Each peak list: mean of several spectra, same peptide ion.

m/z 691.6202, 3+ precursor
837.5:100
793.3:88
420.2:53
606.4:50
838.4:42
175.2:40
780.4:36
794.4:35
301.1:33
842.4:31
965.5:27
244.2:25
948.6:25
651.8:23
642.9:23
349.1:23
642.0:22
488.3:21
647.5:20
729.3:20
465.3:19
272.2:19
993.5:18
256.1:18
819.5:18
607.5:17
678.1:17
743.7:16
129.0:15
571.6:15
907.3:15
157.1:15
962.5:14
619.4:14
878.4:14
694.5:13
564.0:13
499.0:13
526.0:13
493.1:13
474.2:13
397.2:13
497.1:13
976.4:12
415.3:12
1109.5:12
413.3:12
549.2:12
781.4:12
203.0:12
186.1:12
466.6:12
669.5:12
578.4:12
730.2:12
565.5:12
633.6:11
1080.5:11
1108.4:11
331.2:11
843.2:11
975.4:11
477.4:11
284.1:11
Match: HYM(+15.99)DDDLSDQGSSSVASSR
Conf.: 0.99
Alternatives: none in contention
Mods: oxidation on M3
Calculated monoisotopic mass: 2071.8389 Da
Cleavages seen: 10 of 18
Stretches of unproven order: H1-Y2, M3-D6, L7-S8, S14-V15
Labelled peaks: y1-H2O (157.1); y1 (175.2); y2-H2O (244.2); b2 (301.1); y3-H2O (331.2); y3 (349.1); b6(2+) (397.2); y4 (420.2); y6 (606.4); y6 13C (607.5); b11(2+) (647.5); y8 (780.4); y8 13C (781.4); b6 (793.3); b6 13C (794.4); y9 (837.5); y9 13C (838.4); y10 (965.5); b8-H2O (975.4); b8 (993.5); y11 (1080.5); b9 (1108.4)

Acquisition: Source species: Zea mays. How were the ions fragmented? By HCD. The fragment scans are low resolution (about ±0.5 m/z).